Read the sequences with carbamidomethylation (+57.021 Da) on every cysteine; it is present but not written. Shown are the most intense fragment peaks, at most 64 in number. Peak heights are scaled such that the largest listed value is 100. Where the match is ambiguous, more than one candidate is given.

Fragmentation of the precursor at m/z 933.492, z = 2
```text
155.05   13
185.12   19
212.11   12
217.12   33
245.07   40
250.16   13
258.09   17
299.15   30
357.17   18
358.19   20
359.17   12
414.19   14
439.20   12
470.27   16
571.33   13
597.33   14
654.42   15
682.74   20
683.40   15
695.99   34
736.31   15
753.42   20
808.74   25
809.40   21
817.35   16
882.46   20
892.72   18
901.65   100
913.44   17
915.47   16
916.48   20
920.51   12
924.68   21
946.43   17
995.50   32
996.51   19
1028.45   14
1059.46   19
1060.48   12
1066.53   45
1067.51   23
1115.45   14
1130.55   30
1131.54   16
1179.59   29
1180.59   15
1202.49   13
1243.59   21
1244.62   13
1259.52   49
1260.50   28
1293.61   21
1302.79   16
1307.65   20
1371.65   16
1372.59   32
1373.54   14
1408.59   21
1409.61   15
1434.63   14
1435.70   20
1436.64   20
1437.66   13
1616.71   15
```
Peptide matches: no confident match

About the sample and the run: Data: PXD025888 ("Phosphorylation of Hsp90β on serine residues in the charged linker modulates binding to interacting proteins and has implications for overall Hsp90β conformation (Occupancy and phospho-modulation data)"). Taxon: Homo sapiens. Mass spectrometer: Orbitrap Fusion. Fragments were measured at unit resolution, so match them within 0.5 m/z.